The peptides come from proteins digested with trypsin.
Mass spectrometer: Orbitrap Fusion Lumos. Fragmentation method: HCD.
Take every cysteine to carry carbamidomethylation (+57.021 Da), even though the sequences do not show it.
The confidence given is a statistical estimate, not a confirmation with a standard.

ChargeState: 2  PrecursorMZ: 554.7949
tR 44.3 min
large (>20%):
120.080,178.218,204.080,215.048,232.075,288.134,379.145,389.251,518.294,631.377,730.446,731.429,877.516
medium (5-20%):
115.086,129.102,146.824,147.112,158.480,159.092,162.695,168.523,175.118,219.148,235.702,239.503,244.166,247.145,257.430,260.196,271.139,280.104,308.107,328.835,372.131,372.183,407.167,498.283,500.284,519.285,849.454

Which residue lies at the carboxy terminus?
Residue: lysine (K).

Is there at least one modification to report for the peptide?
Yes. Modification entry: a diglycine remnant of ubiquitin on K7.

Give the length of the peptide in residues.
Residue count: 8.

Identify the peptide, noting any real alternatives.
ACFVLEK(+114.04)K
Estimated confidence: near certain

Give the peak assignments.
120.08: F immonium
129.10: y1-H2O
147.11: y1
204.08: a2
219.15: internal FV-CO
232.08: b2
247.15: internal FV
308.11: internal CF
379.15: b3
389.25: y2
500.28: y3-H2O
518.29: y3
631.38: y4
730.45: y5
877.52: y6

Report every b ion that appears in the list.
b2 and b3.

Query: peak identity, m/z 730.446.
The annotation at m/z 730.446 is y5, which stands for the last 5 residues (VLEKK), charge 1+.